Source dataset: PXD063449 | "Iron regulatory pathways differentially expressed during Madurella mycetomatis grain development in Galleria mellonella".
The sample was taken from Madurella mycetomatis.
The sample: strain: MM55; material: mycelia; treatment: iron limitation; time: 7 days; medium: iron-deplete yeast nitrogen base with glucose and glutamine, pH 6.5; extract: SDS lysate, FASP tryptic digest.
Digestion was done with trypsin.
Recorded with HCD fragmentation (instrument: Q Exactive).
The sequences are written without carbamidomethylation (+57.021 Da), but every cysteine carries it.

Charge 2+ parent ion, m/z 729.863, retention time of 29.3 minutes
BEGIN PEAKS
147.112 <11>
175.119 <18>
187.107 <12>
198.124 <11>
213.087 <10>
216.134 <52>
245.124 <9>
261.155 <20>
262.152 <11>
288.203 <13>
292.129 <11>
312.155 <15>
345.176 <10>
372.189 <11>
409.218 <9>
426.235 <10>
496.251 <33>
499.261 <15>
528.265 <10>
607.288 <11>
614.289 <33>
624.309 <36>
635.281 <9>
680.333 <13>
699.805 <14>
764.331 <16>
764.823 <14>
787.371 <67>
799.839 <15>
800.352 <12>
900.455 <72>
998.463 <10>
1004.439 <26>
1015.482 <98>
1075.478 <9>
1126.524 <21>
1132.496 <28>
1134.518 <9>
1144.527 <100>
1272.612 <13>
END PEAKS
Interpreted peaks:
- y1+ +R, 175.119
- y2+ +S, 262.152
- y3+ +F, 409.218
- y4+ +S, 496.251
- y5+ +Q, 624.309
- y6+ +Y, 787.371
- y7+ +L, 900.455
- y8+ +D, 1015.482
- y9+ +E, 1144.527
- y10+ +K, 1272.612
- y11++ +S, 680.333
- b2+ +VS, 187.107
- y2-NH3+, 245.124
- y5-NH3+, 607.288
- y8-NH3+, 998.463
- y9-H2O+, 1126.524
- b4-H2O+, 426.235
- int. SK-H2O, 198.124
- int. SK, 216.134
- int. YQ, 292.129
- int. SKE, 345.176
Likeliest peptide: VSKEDLYQSFSR
Assignment confidence: 0.99
Modified residues: none; Formula: C64H99N17O22; Calculated monoisotopic mass: 1457.7151 Da; Share of listed intensity explained: 68%; Bonds covered: 11 of 11; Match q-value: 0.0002; Taxon: Madurella mycetomatis; Observed mass: 1457.711 Da